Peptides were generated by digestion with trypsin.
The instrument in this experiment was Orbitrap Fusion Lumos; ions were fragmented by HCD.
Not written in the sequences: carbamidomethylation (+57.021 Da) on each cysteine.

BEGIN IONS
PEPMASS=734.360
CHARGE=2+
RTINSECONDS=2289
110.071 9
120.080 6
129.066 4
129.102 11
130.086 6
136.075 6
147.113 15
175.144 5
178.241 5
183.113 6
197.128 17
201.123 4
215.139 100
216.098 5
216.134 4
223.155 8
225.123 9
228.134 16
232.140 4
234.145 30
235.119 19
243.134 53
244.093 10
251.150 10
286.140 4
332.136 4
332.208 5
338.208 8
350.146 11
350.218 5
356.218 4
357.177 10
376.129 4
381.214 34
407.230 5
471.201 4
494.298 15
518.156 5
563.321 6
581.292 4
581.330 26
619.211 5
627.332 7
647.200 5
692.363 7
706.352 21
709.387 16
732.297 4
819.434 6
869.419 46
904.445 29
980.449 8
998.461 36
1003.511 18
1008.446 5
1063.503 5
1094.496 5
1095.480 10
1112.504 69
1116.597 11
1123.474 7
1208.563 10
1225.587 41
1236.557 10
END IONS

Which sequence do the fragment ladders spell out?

Converting the precursor at m/z 734.360 (2+) to neutral mass gives 1466.705 Da.

y ladder as read from the C-terminus, with water plus a proton (19.018) as the base:
y1 147.113: +128.095 = K
y2 234.145: +87.032 = S
y3 381.214: +147.069 = F
y4 494.298: +113.084 = L/I
y5 581.330: +87.032 = S
y6 709.387: +128.057 = Q
y7 869.419: +160.032 = C(+57.02)
y8 998.461: +129.042 = E
y9 1112.504: +114.043 = N
y10 1225.587: +113.083 = L/I
MH+ exceeds the last y ion by 242.13, corresponding to maybe E + L/I, or K + N; order not shown

Stepping through the b ions from the N-terminus, beginning from a proton (1.007):
b2 243.134: +242.127 = maybe E + L/I, or K + N; order not shown
b3 356.218: +113.084 = L/I

Sequence with mass gaps: [gap 242.127]LNECQSLFSK. I and L are not distinguished.

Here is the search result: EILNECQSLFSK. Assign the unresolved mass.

Gap 242.127 -> EI (242.127)
The peptide's calculated mass is 1466.708 Da.

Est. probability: 99%
Annotated peaks: 120.08 (imm(F)); 129.10 (y1-H2O); 130.09 (y1-NH3); 147.11 (y1); 183.11 (SL-H2O internal); 201.12 (SL internal); 215.14 (a2); 216.10 (QS internal); 216.13 (y2-H2O); 225.12 (b2-H2O); 228.13 (LN internal); 234.15 (y2); 243.13 (b2); 244.09 (NE internal); 338.21 (b3-H2O); 356.22 (b3); 357.18 (LNE internal); 376.13 (CQS internal); 381.21 (y3); 494.30 (y4); 563.32 (y5-H2O); 581.29 (b5-H2O); 581.33 (y5); 692.36 (y6-NH3); 709.39 (y6); 869.42 (y7); 980.45 (y8-H2O); 998.46 (y8); 1094.50 (y9-H2O); 1095.48 (y9-NH3); 1112.50 (y9); 1208.56 (y10-NH3); 1225.59 (y10)